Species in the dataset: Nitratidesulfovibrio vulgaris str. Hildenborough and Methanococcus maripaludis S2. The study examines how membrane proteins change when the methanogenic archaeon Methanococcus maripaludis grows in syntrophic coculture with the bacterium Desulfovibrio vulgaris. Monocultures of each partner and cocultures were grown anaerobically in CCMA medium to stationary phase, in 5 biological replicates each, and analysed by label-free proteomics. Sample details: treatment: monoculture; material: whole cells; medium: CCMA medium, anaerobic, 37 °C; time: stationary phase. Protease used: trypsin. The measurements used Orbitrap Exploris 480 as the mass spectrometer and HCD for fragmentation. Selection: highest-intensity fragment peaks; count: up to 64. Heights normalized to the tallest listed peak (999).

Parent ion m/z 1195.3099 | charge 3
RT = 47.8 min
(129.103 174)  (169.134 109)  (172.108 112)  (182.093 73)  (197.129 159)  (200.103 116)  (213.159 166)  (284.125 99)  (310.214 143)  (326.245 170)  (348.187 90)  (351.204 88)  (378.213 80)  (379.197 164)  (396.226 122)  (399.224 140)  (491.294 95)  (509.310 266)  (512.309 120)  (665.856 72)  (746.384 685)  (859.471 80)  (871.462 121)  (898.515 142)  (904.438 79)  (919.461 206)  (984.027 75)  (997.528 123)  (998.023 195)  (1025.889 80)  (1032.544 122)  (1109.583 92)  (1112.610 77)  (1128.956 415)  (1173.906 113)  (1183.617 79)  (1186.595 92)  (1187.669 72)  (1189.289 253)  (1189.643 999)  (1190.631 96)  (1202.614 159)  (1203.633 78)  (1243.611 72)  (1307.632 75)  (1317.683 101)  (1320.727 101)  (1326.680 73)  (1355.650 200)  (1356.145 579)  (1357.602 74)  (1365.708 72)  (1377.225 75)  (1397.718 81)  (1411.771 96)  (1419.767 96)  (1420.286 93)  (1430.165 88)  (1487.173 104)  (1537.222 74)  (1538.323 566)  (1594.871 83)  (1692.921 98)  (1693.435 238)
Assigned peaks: 129.10 (y1-18), 169.13 (internal PV-28), 172.11 (a2), 182.09 (b2-18), 197.13 (internal PV), 200.10 (b2), 213.16 (internal VI), 310.21 (internal PVI), 348.19 (y4), 378.21 (b4-18), 379.20 (b4-17), 396.23 (b4), 491.29 (b5-18), 509.31 (b5), 665.86 (y15^2+), 746.38 (y8), 859.47 (y9), 984.03 (y21^2+), 998.02 (b18-18^2+), 1032.54 (y22-18^2+), 1128.96 (y34^3+), 1189.64 (parent-17^3+), 1202.61 (y14), 1317.68 (y27-17^2+), 1419.77 (b28^2+), 1538.32 (y31^2+), 1594.87 (y32^2+), 1692.92 (y34^2+), 1693.44 (y34^2+ isotope)
Proposed peptide: QAPVIPLITGQRVEDTFFGLAKGGASAIPGPFGSGK
ID confidence: 0.90
Calculated mass: 3582.9199 Da | Precursor error: -3.3 ppm | Backbone bonds with an ion: 9 of 35 | Protein match: A-type ATP synthase subunit A (atpA, Q6LYE7) | Observed mass: 3582.908 Da